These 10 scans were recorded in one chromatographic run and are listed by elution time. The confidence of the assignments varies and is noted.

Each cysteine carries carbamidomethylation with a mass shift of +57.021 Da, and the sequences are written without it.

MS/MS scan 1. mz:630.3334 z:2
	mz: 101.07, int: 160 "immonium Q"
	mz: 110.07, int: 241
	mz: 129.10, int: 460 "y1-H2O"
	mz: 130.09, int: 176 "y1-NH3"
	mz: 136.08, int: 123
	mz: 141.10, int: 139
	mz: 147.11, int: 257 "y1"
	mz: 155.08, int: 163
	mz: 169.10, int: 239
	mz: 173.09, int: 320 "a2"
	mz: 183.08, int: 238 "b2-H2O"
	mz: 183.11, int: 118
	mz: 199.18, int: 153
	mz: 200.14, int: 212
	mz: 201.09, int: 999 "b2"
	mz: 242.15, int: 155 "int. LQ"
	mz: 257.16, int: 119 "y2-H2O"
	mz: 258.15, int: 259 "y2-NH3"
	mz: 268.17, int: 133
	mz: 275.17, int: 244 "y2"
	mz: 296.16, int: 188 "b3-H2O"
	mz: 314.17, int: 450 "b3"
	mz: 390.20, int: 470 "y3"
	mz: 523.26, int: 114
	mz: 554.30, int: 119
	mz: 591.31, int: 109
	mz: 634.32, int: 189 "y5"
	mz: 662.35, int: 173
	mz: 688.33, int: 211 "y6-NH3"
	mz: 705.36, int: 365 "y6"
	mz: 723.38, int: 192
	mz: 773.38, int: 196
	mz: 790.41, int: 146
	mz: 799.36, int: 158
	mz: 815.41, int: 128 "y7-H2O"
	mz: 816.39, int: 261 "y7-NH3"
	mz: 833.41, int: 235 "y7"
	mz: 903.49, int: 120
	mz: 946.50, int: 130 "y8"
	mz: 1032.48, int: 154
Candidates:
- EALLQASR[Deamidated]DQK, high

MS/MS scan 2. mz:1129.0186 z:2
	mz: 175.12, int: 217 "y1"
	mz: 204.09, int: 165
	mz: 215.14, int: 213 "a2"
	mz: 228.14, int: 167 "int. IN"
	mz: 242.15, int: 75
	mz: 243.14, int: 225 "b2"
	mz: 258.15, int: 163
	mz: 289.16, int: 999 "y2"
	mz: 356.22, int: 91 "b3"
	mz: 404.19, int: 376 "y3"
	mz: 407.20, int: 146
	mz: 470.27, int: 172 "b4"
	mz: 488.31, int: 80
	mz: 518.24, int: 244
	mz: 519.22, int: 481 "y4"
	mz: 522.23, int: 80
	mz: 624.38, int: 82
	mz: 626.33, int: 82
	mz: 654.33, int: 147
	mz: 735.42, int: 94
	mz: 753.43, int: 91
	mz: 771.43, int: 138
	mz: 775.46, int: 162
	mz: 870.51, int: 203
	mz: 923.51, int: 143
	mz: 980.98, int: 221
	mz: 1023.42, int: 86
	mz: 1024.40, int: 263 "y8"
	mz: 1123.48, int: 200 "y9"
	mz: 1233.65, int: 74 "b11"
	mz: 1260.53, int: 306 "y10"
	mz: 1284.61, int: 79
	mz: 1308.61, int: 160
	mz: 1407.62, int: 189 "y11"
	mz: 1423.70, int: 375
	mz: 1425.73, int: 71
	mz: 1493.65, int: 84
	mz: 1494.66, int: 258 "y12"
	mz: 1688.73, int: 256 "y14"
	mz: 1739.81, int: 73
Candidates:
- EIINVGHSFHVNFEDN[Deamidated]DNR, high
- EIINVGHSFHVN[Deamidated]FEDNDNR, very low

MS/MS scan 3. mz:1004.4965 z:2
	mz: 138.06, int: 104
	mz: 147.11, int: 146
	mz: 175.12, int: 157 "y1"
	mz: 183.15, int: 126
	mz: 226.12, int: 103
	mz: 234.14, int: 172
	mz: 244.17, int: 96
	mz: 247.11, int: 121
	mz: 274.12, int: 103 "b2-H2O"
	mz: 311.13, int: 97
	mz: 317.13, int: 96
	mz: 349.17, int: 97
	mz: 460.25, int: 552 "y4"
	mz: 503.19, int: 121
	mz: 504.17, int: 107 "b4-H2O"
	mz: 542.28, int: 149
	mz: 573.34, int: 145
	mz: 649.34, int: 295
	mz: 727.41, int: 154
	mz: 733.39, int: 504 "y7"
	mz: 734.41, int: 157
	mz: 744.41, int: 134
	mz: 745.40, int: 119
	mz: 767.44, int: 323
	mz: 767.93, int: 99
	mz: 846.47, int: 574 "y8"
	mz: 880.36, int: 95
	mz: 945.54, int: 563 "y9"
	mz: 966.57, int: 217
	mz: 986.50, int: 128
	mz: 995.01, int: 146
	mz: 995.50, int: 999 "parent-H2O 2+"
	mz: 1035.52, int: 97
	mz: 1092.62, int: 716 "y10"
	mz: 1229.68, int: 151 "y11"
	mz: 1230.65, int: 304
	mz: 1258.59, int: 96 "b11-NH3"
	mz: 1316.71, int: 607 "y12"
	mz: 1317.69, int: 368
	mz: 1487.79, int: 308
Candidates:
- QYN[Deamidated]DGLSHFVISSVSPTR, low
- QYNDGLSHFVISSVSPTR picked at isotope +1, very low
- Q[Deamidated]YNDGLSHFVISSVSPTR, very low

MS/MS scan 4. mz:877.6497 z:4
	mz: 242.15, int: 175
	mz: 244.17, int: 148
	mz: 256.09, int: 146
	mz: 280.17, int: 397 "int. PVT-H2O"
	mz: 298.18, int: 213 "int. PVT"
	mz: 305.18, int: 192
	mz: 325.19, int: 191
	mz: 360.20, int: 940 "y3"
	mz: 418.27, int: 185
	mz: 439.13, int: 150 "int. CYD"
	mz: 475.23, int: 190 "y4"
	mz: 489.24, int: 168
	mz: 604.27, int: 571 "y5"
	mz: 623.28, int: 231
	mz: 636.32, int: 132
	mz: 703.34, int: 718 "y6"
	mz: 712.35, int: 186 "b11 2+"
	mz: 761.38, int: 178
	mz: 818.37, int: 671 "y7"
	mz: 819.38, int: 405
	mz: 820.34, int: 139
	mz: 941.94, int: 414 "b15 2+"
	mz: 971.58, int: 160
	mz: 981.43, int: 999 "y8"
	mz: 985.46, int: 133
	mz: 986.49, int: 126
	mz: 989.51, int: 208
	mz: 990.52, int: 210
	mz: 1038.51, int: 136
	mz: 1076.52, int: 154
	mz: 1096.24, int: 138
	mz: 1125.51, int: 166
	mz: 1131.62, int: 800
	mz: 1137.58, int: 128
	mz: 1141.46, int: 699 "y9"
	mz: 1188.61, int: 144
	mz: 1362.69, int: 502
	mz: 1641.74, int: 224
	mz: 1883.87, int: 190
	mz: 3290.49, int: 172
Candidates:
- SMLLNYQHHWIVDNMPVTWCYDVEDGQR picked at isotope +1, high

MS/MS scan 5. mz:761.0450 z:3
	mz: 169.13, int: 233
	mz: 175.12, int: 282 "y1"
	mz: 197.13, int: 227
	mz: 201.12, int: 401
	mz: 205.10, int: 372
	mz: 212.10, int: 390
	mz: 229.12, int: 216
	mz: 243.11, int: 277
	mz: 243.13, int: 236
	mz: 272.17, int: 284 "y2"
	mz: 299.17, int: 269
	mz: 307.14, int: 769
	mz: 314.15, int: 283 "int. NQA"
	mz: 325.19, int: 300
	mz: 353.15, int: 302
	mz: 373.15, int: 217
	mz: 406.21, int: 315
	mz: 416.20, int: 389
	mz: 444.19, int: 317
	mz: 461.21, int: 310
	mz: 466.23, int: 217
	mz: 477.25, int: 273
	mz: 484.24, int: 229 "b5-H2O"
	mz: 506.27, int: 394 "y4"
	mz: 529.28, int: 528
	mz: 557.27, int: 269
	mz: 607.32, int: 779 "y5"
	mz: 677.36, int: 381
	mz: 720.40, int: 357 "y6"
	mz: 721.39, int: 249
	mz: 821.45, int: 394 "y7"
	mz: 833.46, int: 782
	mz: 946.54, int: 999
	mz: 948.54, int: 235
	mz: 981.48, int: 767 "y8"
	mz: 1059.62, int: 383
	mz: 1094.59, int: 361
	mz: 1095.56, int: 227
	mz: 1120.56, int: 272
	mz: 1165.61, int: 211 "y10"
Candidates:
- EATSILEENQALCTITSFPR picked at isotope +1, high

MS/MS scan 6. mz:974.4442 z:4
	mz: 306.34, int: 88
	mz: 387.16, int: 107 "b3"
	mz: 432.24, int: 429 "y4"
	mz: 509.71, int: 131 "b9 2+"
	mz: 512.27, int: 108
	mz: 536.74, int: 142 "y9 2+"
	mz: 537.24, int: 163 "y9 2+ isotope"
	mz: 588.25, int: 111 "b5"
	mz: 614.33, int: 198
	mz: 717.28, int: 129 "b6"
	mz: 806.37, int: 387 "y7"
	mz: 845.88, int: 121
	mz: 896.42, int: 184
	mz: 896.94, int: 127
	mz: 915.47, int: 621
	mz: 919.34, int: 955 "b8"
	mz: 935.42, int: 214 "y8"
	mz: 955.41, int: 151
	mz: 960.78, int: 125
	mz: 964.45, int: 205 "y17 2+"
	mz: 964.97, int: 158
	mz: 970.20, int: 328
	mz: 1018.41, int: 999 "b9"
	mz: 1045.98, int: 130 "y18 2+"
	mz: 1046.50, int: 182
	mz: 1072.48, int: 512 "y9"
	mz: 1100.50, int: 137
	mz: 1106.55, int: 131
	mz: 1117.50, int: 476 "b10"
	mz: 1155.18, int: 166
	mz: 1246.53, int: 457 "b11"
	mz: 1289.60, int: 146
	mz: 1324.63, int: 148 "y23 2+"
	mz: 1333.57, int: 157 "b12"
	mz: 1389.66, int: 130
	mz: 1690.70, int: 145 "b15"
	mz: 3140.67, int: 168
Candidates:
- RDDSNESDVVESLDEIYHTGTFAQIHEMQDLGDK picked at isotope +1, high

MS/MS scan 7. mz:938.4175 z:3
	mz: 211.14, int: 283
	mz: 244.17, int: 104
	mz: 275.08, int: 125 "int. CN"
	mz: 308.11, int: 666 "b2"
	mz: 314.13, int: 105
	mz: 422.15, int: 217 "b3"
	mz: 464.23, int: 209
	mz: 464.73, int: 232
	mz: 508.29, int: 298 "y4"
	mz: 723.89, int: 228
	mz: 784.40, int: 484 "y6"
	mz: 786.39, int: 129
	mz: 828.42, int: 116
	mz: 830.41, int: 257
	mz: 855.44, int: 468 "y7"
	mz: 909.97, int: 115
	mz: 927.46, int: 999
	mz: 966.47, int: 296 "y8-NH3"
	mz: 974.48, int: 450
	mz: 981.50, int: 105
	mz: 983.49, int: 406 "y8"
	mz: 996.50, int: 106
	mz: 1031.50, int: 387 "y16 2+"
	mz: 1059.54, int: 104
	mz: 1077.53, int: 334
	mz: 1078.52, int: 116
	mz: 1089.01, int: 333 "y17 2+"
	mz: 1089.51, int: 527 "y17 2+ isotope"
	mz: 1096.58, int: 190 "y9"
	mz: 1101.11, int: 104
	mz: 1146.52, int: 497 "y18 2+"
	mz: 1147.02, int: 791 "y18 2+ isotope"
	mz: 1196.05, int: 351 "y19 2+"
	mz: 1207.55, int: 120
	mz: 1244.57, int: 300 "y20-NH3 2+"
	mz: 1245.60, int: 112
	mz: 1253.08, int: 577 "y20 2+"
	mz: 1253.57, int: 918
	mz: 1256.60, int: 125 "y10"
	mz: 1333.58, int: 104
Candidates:
- FCNVDDDELREYCIQAFESFVR picked at isotope +1, high

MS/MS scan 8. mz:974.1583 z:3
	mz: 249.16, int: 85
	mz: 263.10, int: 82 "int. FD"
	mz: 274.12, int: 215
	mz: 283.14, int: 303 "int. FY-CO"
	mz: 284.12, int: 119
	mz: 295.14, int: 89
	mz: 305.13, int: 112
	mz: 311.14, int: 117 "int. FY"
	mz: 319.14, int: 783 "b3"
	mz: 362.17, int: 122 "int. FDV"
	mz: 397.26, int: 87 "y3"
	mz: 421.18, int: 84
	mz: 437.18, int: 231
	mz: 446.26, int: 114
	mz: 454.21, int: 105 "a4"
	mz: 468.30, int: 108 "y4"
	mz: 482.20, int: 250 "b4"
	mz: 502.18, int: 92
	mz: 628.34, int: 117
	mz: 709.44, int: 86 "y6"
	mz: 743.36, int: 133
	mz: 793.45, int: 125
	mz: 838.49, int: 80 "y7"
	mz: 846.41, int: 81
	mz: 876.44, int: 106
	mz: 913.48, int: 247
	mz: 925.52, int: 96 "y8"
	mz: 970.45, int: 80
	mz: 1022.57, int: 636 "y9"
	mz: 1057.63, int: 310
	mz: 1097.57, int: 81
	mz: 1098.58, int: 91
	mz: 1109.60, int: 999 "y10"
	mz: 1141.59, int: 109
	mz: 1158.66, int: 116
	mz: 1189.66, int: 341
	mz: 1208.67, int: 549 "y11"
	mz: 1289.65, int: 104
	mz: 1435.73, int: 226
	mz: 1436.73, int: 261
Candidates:
- GNFYIFDVLDQDGNIVSPSEIQAHLK picked at isotope +1, high

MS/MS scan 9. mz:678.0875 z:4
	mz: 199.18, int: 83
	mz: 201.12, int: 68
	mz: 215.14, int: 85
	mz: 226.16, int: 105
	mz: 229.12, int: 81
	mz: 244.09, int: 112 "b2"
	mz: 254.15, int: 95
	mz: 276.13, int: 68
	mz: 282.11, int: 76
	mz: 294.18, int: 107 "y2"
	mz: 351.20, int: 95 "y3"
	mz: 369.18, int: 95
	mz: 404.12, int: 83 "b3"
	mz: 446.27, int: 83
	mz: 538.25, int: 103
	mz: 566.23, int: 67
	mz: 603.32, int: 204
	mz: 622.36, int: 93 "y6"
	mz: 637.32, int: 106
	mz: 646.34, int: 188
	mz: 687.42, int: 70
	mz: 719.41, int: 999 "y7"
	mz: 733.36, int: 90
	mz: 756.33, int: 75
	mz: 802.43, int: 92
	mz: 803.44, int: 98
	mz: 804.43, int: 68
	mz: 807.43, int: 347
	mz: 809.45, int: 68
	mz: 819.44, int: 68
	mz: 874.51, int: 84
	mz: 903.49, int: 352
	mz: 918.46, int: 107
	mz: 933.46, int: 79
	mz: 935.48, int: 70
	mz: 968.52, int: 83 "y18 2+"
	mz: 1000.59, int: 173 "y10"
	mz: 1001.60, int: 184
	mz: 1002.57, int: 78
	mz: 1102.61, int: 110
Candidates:
- NECLEAGTLFQDPSFPAIPSALGFK, high

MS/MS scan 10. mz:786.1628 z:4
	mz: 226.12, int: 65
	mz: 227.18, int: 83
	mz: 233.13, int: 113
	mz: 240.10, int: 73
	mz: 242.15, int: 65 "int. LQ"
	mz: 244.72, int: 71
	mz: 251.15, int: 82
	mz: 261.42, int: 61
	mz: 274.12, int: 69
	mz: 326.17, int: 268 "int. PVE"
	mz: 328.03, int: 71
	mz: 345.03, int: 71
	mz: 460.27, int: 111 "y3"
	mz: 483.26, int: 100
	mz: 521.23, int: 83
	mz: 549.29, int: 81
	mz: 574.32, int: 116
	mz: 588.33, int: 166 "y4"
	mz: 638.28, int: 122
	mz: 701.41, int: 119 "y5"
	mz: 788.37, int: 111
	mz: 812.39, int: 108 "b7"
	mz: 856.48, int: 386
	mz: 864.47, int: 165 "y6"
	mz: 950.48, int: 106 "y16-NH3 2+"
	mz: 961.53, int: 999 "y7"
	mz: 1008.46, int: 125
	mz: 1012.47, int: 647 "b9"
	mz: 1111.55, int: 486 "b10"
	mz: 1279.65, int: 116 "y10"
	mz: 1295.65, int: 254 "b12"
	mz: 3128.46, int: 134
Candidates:
- SVHPYEVAEVIALPVEQGNFPYLQWVR picked at isotope +1, high

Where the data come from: The sample was obtained from Homo sapiens. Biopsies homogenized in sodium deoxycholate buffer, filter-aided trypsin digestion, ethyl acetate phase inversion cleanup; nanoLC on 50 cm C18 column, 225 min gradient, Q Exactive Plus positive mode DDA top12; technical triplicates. Digest: trypsin. Fragmentation used: HCD.